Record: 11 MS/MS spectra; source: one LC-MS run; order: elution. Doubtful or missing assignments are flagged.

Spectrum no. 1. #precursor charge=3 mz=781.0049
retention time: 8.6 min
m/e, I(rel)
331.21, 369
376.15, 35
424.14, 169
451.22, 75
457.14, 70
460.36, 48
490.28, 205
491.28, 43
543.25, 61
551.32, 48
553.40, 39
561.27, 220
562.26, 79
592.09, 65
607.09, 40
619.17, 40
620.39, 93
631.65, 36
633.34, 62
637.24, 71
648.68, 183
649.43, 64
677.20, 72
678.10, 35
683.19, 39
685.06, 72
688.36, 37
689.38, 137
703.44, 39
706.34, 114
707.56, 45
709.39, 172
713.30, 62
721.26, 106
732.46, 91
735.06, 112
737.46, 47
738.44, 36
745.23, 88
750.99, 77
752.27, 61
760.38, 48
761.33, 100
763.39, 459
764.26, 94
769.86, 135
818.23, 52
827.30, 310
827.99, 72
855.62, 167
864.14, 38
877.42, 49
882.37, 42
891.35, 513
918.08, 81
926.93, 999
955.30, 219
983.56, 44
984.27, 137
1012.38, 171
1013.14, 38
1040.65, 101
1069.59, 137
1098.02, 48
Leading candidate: [+229.1629]-TDNAGDQHGGGGGGGGGAGAAGGGGGGE (confidence 99%)
Molecular formula: C86[13C]4H138N33[15N]O40; Matched intensity: 38%; Bonds covered: 13 of 27; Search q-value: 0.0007; Protein's organism: Homo sapiens; Cleavage: one end was not made by the enzyme; Order not fixed by the main ion series: D2-G5, Q7-G11, G26-E28
Annotation: {"891.35": "y25²⁺ or b20²⁺", "331.21": "b1", "827.30": "y23²⁺ or b18²⁺", "561.27": "y8", "955.30": "b22²⁺", "490.28": "y7", "1012.38": "b24²⁺", "855.62": "b19²⁺", "689.38": "y10", "769.86": "y22²⁺", "1040.65": "b25²⁺", "620.39": "b11²⁺", "562.26": "y8 iso1", "760.38": "y11", "983.56": "b23²⁺", "491.28": "y7 iso1", "688.36": "b5", "376.15": "y5"}

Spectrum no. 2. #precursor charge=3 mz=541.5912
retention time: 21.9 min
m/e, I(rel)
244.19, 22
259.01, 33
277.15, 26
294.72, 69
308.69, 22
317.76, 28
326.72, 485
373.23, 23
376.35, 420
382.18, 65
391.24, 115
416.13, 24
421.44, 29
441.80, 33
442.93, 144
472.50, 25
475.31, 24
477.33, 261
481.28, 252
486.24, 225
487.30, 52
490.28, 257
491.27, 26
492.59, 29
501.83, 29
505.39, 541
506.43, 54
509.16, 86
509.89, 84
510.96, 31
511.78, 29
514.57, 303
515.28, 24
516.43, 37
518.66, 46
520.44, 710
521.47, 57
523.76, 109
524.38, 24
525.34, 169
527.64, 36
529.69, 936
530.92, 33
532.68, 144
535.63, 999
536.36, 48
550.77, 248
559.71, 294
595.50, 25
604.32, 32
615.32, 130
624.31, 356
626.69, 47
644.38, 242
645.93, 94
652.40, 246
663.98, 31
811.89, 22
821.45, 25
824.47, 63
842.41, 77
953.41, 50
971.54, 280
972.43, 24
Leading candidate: YDHLDPTEM[+15.9949]EK[+229.1629] (confidence 99%)
Molecular formula: C67[13C]4H108N15[15N]O25S; Matched intensity: 59%; Bonds covered: 6 of 10; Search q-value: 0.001; Protein's organism: Homo sapiens; Order not fixed by the main ion series: Y1-D5
Annotation: {"535.63": "prec-H2O³⁺", "505.39": "y2", "326.72": "y3²⁺", "376.35": "y1", "624.31": "b10²⁺", "559.71": "b9²⁺", "971.54": "b8", "477.33": "b8-H2O²⁺", "490.28": "y6²⁺", "481.28": "y6-H2O²⁺ or y10-H2O³⁺", "550.77": "b9-H2O²⁺", "652.40": "y3", "644.38": "b5", "486.24": "b8²⁺", "615.32": "b10-H2O²⁺", "391.24": "y4²⁺", "842.41": "b7", "824.47": "b7-H2O", "506.43": "y2 iso1", "441.80": "y5²⁺", "972.43": "b8 iso1"}

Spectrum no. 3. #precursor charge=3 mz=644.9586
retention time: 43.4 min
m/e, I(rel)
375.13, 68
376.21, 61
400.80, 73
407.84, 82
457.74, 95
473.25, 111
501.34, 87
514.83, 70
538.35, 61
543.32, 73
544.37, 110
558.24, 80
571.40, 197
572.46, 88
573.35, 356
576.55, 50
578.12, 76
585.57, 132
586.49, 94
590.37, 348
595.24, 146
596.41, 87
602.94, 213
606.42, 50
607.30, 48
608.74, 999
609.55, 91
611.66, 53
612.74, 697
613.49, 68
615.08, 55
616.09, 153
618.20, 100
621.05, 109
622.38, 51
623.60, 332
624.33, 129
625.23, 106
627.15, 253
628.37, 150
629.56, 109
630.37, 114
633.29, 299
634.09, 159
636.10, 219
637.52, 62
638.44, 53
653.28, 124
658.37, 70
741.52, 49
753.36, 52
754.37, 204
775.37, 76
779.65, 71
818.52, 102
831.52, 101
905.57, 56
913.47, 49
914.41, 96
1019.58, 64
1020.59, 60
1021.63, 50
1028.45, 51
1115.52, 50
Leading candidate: [+229.1629]-ELVSC[+57.0215]SNC[+57.0215]TDYQ[+0.9840]AR (confidence 95%)
Molecular formula: C75[13C]4H126N21[15N]O30S2; Matched intensity: 23%; Bonds covered: 9 of 13; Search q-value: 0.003; Protein's organism: Homo sapiens; Order not fixed by the main ion series: E1-V3, Q12-R14
Annotation: {"590.37": "b8²⁺", "754.37": "y6", "571.40": "b3", "653.28": "y5", "818.52": "b5", "914.41": "y7", "457.74": "y7²⁺", "572.46": "b3 iso1", "501.34": "b7-H2O²⁺", "558.24": "y9²⁺", "543.32": "a3", "658.37": "b4", "514.83": "y8²⁺", "375.13": "y3", "1019.58": "b7", "538.35": "y4", "905.57": "b6", "1028.45": "y8", "1115.52": "y9"}

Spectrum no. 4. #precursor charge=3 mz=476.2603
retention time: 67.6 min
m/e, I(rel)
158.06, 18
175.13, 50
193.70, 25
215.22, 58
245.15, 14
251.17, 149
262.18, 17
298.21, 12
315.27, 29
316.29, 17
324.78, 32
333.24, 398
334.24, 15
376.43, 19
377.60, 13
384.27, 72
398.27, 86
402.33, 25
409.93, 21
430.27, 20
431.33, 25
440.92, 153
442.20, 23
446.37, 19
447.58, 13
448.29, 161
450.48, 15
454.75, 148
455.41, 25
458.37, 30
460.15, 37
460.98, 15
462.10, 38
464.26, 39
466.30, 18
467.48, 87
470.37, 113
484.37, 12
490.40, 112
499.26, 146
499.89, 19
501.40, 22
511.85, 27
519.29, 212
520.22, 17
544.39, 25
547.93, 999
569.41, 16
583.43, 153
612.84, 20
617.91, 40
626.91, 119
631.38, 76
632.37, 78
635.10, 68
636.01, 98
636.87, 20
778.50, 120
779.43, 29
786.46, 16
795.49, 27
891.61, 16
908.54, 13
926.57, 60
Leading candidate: [+229.1629]-RDFFLAN[+0.9840]ASR (confidence 99%)
Molecular formula: C61[13C]4H100N17[15N]O18; Matched intensity: 71%; Bonds covered: 9 of 9; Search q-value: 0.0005; Protein's organism: Homo sapiens; Order not fixed by the main ion series: none
Annotation: {"547.93": "b7²⁺", "333.24": "y3", "519.29": "y5", "448.29": "y4", "583.43": "b8²⁺", "251.17": "b2²⁺ or y5-H2O²⁺", "454.75": "b5²⁺ or y8-H2O²⁺", "778.50": "b4-NH3", "626.91": "b9²⁺", "470.37": "prec-H2O³⁺", "490.40": "b6²⁺", "398.27": "b4²⁺", "632.37": "y6", "631.38": "b3-NH3", "926.57": "y8", "175.13": "y1", "617.91": "b9-H2O²⁺", "324.78": "b3²⁺", "315.27": "y3-H2O", "795.49": "b4", "431.33": "y4-NH3", "193.70": "b1²⁺", "501.40": "b2", "520.22": "y5 iso1"}

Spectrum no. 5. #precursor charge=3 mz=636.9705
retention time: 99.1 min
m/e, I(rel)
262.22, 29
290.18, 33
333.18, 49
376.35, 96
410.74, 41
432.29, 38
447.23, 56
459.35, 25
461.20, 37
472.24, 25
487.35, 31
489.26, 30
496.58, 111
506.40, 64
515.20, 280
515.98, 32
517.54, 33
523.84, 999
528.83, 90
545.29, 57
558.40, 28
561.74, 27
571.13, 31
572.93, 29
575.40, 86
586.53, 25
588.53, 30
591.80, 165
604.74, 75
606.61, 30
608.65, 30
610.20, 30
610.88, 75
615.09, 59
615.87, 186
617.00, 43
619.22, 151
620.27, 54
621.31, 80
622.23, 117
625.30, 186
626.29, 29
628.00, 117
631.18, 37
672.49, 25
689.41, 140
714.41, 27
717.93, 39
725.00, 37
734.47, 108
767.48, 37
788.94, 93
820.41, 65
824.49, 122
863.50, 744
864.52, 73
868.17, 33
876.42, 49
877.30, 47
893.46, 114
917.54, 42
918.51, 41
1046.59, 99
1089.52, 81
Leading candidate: [+229.1629]-FES[+27.9949]LEPEMNNQASR (confidence 90%)
Molecular formula: C77[13C]4H126N21[15N]O29S; Matched intensity: 52%; Bonds covered: 10 of 13; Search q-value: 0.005; Protein's organism: Homo sapiens; Order not fixed by the main ion series: F1-E2, P6-E7, S13-R14
Annotation: {"523.84": "y9²⁺", "863.50": "b5", "689.41": "y6", "824.49": "b12²⁺", "734.47": "b4", "1046.59": "y9", "788.94": "b11²⁺", "575.40": "y5", "1089.52": "b7", "621.31": "b3", "610.88": "b8²⁺", "864.52": "b5 iso1", "820.41": "y7", "506.40": "b2", "545.29": "b7²⁺", "333.18": "y3", "410.74": "y7²⁺", "725.00": "b10²⁺", "588.53": "y10²⁺", "262.22": "y2"}

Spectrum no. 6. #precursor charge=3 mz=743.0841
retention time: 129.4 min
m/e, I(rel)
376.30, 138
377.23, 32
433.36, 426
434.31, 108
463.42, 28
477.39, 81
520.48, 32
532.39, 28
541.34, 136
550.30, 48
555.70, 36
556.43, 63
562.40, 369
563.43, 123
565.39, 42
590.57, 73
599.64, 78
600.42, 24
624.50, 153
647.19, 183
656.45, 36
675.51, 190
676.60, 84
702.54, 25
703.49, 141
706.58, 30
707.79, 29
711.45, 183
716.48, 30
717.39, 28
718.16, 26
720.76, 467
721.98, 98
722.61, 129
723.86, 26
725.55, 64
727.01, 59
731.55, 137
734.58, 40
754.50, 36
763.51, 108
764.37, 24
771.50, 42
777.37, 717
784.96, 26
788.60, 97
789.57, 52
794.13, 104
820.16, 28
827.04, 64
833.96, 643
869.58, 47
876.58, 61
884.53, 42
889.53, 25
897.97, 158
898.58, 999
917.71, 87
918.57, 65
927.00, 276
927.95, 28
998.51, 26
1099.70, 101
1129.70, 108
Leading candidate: [+229.1629]-VS[+27.9949]HVSTGGGASLELLEGK[+229.1629] (confidence 40%) or [+229.1629]-VSHVS[+27.9949]TGGGASLELLEGK[+229.1629] (confidence 30%) or [+229.1629]-VSHVST[+27.9949]GGGASLELLEGK[+229.1629] (confidence 20%)
Localization is not certain.
Annotation, taking the likeliest candidate: {"777.37": "b14²⁺", "720.76": "b13²⁺", "433.36": "y2", "562.40": "y3", "675.51": "y4", "711.45": "b13-H2O²⁺", "647.19": "b12-H2O²⁺", "897.97": "b16²⁺", "376.30": "y1", "563.43": "y3 iso1", "434.31": "y2 iso1", "1099.70": "y8-H2O", "788.60": "y5", "917.71": "y6 or b17-H2O²⁺", "676.60": "y4 iso1", "789.57": "y5 iso1", "771.50": "y5-NH3", "377.23": "y1 iso1", "520.48": "b9²⁺"}

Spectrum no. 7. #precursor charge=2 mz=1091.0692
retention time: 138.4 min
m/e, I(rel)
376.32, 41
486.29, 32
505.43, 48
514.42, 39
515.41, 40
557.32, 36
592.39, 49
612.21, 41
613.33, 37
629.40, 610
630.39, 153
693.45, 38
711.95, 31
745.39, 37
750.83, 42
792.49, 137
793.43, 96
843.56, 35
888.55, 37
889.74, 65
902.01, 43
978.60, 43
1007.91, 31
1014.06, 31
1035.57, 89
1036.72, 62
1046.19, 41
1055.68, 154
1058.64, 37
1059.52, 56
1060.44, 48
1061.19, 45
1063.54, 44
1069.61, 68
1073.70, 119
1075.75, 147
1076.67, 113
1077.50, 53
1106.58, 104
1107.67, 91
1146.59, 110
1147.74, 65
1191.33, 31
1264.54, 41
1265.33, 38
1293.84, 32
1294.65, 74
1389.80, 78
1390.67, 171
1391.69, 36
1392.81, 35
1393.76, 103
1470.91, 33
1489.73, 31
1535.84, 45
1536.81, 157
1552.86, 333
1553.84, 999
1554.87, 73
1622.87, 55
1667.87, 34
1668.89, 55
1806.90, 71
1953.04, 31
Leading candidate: [+229.1629]-LGNN[+0.9840]C[+57.0215]VFAPADVTSEK[+229.1629] (confidence 95%)
Molecular formula: C89[13C]8H155N21[15N]2O31S; Matched intensity: 45%; Bonds covered: 11 of 15; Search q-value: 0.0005; Protein's organism: Homo sapiens; Order not fixed by the main ion series: L1-N3, C5-V6, A10-D11
Annotation: {"629.40": "b4", "1552.86": "y12", "630.39": "b4 iso1", "1075.75": "y8", "792.49": "y5", "1076.67": "y8 iso1", "1146.59": "y9", "1106.58": "b8", "1107.67": "b8 iso1", "1035.57": "b7", "1389.80": "b11", "1147.74": "y9 iso1", "1036.72": "b7 iso1", "592.39": "y3", "505.43": "y2", "1535.84": "y12-NH3", "978.60": "y7", "376.32": "y1", "514.42": "b3", "693.45": "y4", "888.55": "b6", "1058.64": "y8-NH3", "1667.87": "y13", "1470.91": "b12-H2O", "486.29": "a3", "1293.84": "y10"}

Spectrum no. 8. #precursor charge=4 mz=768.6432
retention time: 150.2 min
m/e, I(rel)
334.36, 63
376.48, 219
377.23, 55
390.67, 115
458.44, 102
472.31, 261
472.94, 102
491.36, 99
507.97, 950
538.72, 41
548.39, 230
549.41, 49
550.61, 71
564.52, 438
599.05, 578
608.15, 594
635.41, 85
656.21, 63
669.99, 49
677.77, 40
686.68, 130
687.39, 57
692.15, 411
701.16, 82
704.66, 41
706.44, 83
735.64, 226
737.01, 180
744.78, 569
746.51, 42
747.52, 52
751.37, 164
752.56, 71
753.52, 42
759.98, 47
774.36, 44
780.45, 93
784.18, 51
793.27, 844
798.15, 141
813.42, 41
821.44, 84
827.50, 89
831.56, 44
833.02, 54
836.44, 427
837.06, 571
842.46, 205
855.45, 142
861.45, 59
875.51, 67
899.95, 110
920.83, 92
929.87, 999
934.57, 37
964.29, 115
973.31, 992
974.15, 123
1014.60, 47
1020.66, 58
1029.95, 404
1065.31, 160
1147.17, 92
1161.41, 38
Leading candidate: [+229.1629]-AHDGGIYAISWSPDSTHLLS[+27.9949]ASGDK[+229.1629] (confidence 50%) or [+229.1629]-AHDGGIYAISWSPDS[+27.9949]THLLSASGDK[+229.1629] (confidence 20%) or [+229.1629]-AHDGGIYAISWSPDST[+27.9949]HLLSASGDK[+229.1629] (confidence 10%)
Localization is not certain.
Protein's organism: Homo sapiens
Annotation, taking the likeliest candidate: {"929.87": "y15²⁺", "973.31": "y16²⁺", "507.97": "b8²⁺", "793.27": "y13²⁺ or b13²⁺", "608.15": "b10²⁺", "744.78": "y12²⁺ or b12²⁺", "564.52": "b9²⁺", "836.44": "y14²⁺", "1029.95": "y17²⁺", "472.31": "b7²⁺", "548.39": "y3", "735.64": "b12-H2O²⁺ or y12-H2O²⁺", "376.48": "y1", "751.37": "b19³⁺", "1065.31": "y18²⁺", "686.68": "y17³⁺ or y11²⁺", "390.67": "b6²⁺", "491.36": "y2", "780.45": "b6", "827.50": "y14-H2O²⁺", "635.41": "y4", "821.44": "y6", "706.44": "y5", "701.16": "b11²⁺", "334.36": "b5²⁺", "1020.66": "y17-H2O²⁺", "549.41": "y3 iso1", "1014.60": "b8", "934.57": "y7"}

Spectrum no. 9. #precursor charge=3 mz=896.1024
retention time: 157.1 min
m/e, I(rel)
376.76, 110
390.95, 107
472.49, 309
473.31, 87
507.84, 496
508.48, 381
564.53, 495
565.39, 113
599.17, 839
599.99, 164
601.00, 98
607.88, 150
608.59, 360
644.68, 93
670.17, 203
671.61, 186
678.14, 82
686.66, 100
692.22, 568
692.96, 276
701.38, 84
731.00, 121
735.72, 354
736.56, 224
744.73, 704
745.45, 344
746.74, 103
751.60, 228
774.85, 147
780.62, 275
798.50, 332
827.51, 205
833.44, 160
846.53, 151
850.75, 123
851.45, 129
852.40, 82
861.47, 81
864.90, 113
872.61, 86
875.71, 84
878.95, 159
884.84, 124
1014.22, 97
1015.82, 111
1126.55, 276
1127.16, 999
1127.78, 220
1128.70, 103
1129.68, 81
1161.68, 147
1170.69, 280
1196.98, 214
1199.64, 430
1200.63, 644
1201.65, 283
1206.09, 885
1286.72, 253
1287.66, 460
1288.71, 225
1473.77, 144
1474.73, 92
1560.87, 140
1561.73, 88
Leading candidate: [+229.1629]-AHDGGIYAISWSPDSTHLLSASGD (confidence 80%)
Annotation: {"744.73": "b12²⁺", "507.84": "b8²⁺", "564.53": "b9²⁺", "1199.64": "y12", "735.72": "b12-H2O²⁺", "472.49": "b7²⁺", "1126.55": "b19²⁺", "780.62": "y15²⁺ or b6", "1286.72": "y13", "607.88": "b10²⁺", "850.75": "b14²⁺", "390.95": "b6²⁺", "872.61": "y17²⁺"}

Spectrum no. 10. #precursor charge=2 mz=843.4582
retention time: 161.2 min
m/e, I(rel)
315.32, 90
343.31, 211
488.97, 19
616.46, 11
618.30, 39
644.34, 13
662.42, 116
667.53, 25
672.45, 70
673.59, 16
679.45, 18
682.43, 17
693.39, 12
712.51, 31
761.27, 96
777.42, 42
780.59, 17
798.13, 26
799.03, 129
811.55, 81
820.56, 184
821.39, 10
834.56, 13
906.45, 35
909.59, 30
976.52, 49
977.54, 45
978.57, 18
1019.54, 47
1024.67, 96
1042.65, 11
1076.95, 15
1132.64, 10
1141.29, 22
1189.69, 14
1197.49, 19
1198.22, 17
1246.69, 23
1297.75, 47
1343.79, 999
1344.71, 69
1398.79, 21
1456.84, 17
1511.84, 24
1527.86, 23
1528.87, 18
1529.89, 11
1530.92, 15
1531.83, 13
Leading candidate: [+229.1629]-IPGGIIEDS[+27.9949]C[+57.0215]VLR (confidence 85%)
Molecular formula: C70[13C]4H125N18[15N]O23S; Matched intensity: 64%; Bonds covered: 8 of 12; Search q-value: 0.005; Protein's organism: Homo sapiens; Order not fixed by the main ion series: G3-I5, S9-V11
Annotation: {"1343.79": "y12", "343.31": "b1", "662.42": "y5", "1024.67": "b8", "315.32": "a1", "672.45": "y12²⁺", "1344.71": "y12 iso1", "1019.54": "y8", "777.42": "y6", "906.45": "y7", "909.59": "b7", "667.53": "b5", "1511.84": "b12", "1246.69": "y11", "1398.79": "b11", "780.59": "b6"}

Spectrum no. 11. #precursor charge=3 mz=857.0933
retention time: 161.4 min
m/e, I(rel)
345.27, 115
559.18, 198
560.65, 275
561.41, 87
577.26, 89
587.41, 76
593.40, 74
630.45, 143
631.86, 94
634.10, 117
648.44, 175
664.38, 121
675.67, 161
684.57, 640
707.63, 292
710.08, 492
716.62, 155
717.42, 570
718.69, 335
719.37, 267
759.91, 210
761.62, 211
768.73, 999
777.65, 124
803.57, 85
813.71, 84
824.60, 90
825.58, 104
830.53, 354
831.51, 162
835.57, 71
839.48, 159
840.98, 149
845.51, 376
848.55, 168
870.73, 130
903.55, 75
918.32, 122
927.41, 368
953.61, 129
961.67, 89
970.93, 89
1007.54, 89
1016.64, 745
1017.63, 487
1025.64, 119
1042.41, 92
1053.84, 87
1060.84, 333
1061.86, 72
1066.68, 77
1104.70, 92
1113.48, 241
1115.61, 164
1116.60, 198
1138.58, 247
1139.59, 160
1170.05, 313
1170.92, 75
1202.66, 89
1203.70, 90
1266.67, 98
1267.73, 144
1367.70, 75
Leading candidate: [+229.1629]-TMMAC[+57.0215]GGSIQTSVN[+0.9840]ALSADVLGR (confidence 95%)
Molecular formula: C102[13C]4H182N29[15N]O37S3; Matched intensity: 51%; Bonds covered: 12 of 22; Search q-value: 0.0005; Protein's organism: Homo sapiens; Order not fixed by the main ion series: T1-M3, C5-I9, N14-A15, A18-V20, G22-R23
Annotation: {"768.73": "b13-H2O²⁺", "1016.64": "y10", "684.57": "b11²⁺", "717.42": "y7", "1017.63": "y10 iso1", "927.41": "b16²⁺", "830.53": "y8", "1170.05": "b21²⁺", "1138.58": "b9", "1115.61": "y11", "831.51": "y8 iso1", "1139.59": "b9 iso1", "716.62": "y14²⁺", "630.45": "y6", "870.73": "b15²⁺", "953.61": "y19²⁺", "777.65": "b13²⁺", "664.38": "b4", "345.27": "y3", "1266.67": "b10", "1202.66": "y12", "1007.54": "b8-H2O", "961.67": "b17-H2O²⁺", "1367.70": "b11", "593.40": "b3"}

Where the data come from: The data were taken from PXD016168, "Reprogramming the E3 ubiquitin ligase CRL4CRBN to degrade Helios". The material is from Homo sapiens. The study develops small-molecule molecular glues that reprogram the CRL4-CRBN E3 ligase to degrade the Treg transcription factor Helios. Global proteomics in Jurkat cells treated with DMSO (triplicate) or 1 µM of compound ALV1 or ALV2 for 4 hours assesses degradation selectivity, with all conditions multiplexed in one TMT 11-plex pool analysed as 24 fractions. Recorded for this sample: run type: fraction series; strain: Jurkat; material: cells; health: T-cell acute lymphoblastic leukemia cell line; time: 4 hours; tmt channels: vehicle (DMSO) x3, ALV1 1 µM, ALV2 1 µM; fraction: 13. Proteolysis: trypsin. Instrument = Orbitrap Fusion Lumos; fragmentation = CID. Expect fragment mass errors of up to 0.5 m/z.